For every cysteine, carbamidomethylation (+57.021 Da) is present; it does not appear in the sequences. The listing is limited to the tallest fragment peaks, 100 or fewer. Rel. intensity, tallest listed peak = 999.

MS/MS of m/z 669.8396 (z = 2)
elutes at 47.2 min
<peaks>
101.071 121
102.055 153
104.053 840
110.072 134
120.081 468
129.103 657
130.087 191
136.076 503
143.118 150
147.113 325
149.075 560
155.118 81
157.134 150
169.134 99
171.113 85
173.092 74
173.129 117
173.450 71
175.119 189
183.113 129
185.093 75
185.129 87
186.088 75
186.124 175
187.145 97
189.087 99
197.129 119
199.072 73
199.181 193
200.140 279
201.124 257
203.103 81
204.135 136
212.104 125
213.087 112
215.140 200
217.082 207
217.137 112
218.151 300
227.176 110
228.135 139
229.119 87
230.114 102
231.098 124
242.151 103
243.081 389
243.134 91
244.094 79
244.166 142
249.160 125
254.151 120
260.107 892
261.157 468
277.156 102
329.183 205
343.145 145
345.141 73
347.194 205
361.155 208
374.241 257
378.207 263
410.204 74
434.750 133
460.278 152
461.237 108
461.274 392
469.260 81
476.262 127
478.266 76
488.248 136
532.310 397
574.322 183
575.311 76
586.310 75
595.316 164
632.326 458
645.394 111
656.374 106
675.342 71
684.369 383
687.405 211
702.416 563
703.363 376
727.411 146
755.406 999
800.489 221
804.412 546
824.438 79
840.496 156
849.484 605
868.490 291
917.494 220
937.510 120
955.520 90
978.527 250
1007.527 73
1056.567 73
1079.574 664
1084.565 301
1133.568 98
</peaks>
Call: MQTEFGLASIGGK - very strong
Molecular formula: C58H95N15O19S; Calculated mass: 1337.6649 Da; Matched intensity: 41%; Bond coverage: 11 of 12; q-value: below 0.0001; Observed mass: 1337.665 Da
Peak labels: imm Q = 101.071 | imm E = 102.055 | imm M = 104.053 | imm F = 120.081 | y(1)-H2O = 129.103 | y(1)-NH3 = 130.087 | y(1) = 147.113 | y(2) = 204.135 | internal IGG = 228.135 | internal GLA = 242.151 | b(2)-NH3 = 243.081 | b(2) = 260.107 | y(3) = 261.157 | internal GLAS = 329.183 | b(3)-H2O = 343.145 | b(3) = 361.155 | y(4) = 374.241 | y(5) = 461.274 | y(6) = 532.310 | y(12)-H2O 2+ = 595.316 | y(7) = 645.394 | y(8) = 702.416 | y(9) = 849.484 | y(10) = 978.527 | y(11) = 1079.574
Likely also present: GKNKPGYTPYLDCGDNVIIINAEK (4+), giving b(2) = 186.124 | y(3) = 347.194 | y(4) = 461.237 | y(5) = 574.322 | y(6) = 687.405 | y(7) = 800.489

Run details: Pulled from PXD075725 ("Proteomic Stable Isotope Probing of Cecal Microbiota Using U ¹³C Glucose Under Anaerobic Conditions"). Sample conditions: organism: mouse cecal microbiota; treatment: 100% U-13C glucose labelling; medium: deoxygenated M9 medium with 0.3 g/L sodium thioglycolate; setting: anaerobic incubation. The digesting enzyme was trypsin. The instrument in this experiment was Orbitrap Fusion Lumos; ions were fragmented by HCD.